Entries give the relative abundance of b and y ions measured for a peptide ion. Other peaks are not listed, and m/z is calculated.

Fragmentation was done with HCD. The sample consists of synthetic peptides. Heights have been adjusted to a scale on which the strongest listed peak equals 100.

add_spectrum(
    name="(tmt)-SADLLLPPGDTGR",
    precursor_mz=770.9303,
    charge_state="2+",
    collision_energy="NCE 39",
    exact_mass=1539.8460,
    ms2=[
    (175.119,16,"y1"),
    (232.140,5,"y2"),
    (317.202,16,"b1"),
    (333.188,100,"y3"),
    (388.239,10,"b2"),
    (448.215,4,"y4"),
    (503.266,91,"b3"),
    (505.237,4,"y5"),
    (602.289,10,"y6"),
    (616.350,60,"b4"),
    (699.342,67,"y7"),
    (729.434,84,"b5"),
    (812.426,16,"y8"),
    (842.518,44,"b6"),
    (925.510,11,"y9"),
    (939.571,1,"b7"),
    (1038.594,26,"y10"),
    (1153.621,4,"y11"),
    (1208.672,2,"b10"),
    (1224.658,5,"y12"),
    (1366.742,3,"b12")
]
)

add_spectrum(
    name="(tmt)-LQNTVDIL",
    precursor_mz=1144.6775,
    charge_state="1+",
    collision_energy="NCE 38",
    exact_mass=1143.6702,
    ms2=[
    (343.254,81,"b1"),
    (471.313,62,"b2"),
    (585.356,62,"b3"),
    (686.403,55,"b4"),
    (785.472,16,"b5"),
    (900.499,100,"b6"),
    (1013.583,8,"b7")
]
)

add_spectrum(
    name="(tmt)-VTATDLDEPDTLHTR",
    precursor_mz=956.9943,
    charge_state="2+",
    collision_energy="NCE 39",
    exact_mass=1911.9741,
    ms2=[
    (175.119,26,"y1"),
    (276.167,11,"y2"),
    (329.239,67,"b1"),
    (413.226,13,"y3"),
    (430.286,33,"b2"),
    (501.323,23,"b3"),
    (526.310,7,"y4"),
    (602.371,11,"b4"),
    (627.357,100,"y5"),
    (717.398,56,"b5"),
    (742.384,3,"y6"),
    (830.482,9,"b6"),
    (839.437,55,"y7"),
    (945.509,54,"b7"),
    (968.480,54,"y8"),
    (1074.552,23,"b8"),
    (1083.506,6,"y9"),
    (1196.591,29,"y10"),
    (1286.631,11,"b10"),
    (1311.618,7,"y11"),
    (1412.665,6,"y12"),
    (1483.702,9,"y13"),
    (1500.763,4,"b12"),
    (1584.750,10,"y14")
]
)

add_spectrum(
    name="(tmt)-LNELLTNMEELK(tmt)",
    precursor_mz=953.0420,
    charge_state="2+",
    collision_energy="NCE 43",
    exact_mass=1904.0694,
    ms2=[
    (343.254,65,"b1"),
    (376.276,89,"y1"),
    (457.297,42,"b2"),
    (489.360,34,"y2"),
    (586.340,100,"b3"),
    (618.402,19,"y3"),
    (699.424,54,"b4"),
    (747.445,10,"y4"),
    (812.508,25,"b5"),
    (878.485,8,"y5"),
    (913.556,9,"b6"),
    (992.528,7,"y6"),
    (1027.599,10,"b7"),
    (1093.576,10,"y7"),
    (1158.639,3,"b8"),
    (1206.660,5,"y8"),
    (1287.682,3,"b9"),
    (1319.744,2,"y9"),
    (1416.724,2,"b10")
]
)

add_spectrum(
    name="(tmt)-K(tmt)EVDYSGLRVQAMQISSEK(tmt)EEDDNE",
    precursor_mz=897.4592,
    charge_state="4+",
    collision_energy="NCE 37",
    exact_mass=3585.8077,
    ms2=[
    (148.060,8,"y1"),
    (262.103,10,"y2"),
    (294.218,8,"b1²⁺"),
    (358.739,35,"b2²⁺"),
    (408.273,10,"b3²⁺"),
    (465.787,100,"b4²⁺"),
    (502.961,9,"b9³⁺"),
    (547.318,5,"b5²⁺"),
    (587.428,9,"b1"),
    (590.834,6,"b6²⁺"),
    (602.349,8,"b12³⁺"),
    (619.345,10,"b7²⁺"),
    (646.029,26,"b13³⁺"),
    (675.887,9,"b8²⁺"),
    (688.715,92,"b14³⁺"),
    (726.410,24,"b15³⁺"),
    (753.938,5,"b9²⁺"),
    (755.421,22,"b16³⁺"),
    (867.501,9,"b11²⁺"),
    (903.020,11,"b12²⁺"),
    (930.566,20,"b4"),
    (946.531,13,"b19³⁺"),
    (968.540,33,"b13²⁺"),
    (989.546,15,"b20³⁺"),
    (1032.569,79,"b14²⁺"),
    (1070.902,9,"b22³⁺"),
    (1089.111,11,"b15²⁺"),
    (1107.500,11,"y7"),
    (1109.245,12,"b23³⁺"),
    (1132.627,9,"b16²⁺"),
    (1323.575,11,"y9"),
    (1329.132,8,"y21²⁺"),
    (1410.607,18,"y10")
]
)

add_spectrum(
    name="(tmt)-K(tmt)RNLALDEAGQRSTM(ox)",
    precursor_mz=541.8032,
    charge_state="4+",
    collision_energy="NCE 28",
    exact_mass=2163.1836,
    ms2=[
    (166.053,20,"y1"),
    (267.101,6,"y2"),
    (319.650,2,"y5²⁺"),
    (347.903,5,"b5³⁺"),
    (348.161,13,"y6²⁺"),
    (354.133,2,"y3"),
    (383.679,10,"y7²⁺"),
    (385.597,11,"b6³⁺"),
    (423.940,100,"b7³⁺"),
    (466.954,89,"b8³⁺"),
    (490.633,96,"b9³⁺"),
    (505.714,2,"y9²⁺"),
    (509.640,31,"b10³⁺"),
    (510.234,12,"y4"),
    (552.326,9,"b11³⁺"),
    (577.892,10,"b6²⁺"),
    (604.360,10,"b12³⁺"),
    (633.371,8,"b13³⁺"),
    (635.406,19,"b7²⁺"),
    (638.293,11,"y5"),
    (667.053,20,"b14³⁺"),
    (695.314,45,"y6"),
    (699.927,33,"b8²⁺"),
    (735.446,8,"b9²⁺"),
    (763.956,4,"b10²⁺"),
    (766.351,14,"y7"),
    (895.394,9,"y8"),
    (1010.421,2,"y9")
]
)